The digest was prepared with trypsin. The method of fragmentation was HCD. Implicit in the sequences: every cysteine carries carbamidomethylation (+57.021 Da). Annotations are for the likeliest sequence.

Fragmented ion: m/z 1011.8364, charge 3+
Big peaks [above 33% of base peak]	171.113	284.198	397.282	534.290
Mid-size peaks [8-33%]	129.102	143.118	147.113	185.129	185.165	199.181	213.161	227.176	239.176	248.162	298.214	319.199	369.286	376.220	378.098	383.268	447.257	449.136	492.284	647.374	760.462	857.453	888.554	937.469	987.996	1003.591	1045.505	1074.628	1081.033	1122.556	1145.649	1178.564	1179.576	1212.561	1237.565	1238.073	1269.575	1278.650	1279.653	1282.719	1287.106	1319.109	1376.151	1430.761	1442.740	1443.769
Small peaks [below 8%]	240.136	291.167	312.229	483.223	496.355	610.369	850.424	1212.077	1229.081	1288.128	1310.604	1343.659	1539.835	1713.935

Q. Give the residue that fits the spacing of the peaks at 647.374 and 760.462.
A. The gap is 113.088, which matches leucine or isoleucine (L/I), residue mass 113.084.

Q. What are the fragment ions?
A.
y1 147.113
y2 248.162
y3 319.199
y4 376.220
y5 447.257
y6 534.290
y7 647.374
y8 760.462
y9 888.554
y10 1003.591
y11 1074.628
y12 1145.649
y13 1282.719
y14 1442.740
y17(2+) 857.453
y18(2+) 937.469
y19(2+) 987.996
y20(2+) 1045.505
y21(2+) 1081.033
y24(2+) 1269.575
y25(2+) 1319.109
b2 171.113
b3 284.198
b4 397.282
b5 496.355
y1-H2O 129.102
y24-CH4SO(2+) 1237.565
y25-CH4SO(2+) 1287.106
y25-NH3(2+) 1310.604
a2 143.118
a4 369.286
int AI 185.129
int LV-CO 185.165
int IL-CO 199.181
int LV 213.161
int IL 227.176
int AIL 298.214
int DDM[Oxidation] 378.098
int DDM[Oxidation]A 449.136
y24-CH4SO(2+) 13C 1238.073

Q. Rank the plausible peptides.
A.
#1 VAILVDDM[Oxidation]ADTCGTICHAADKLLSAGATK [confident]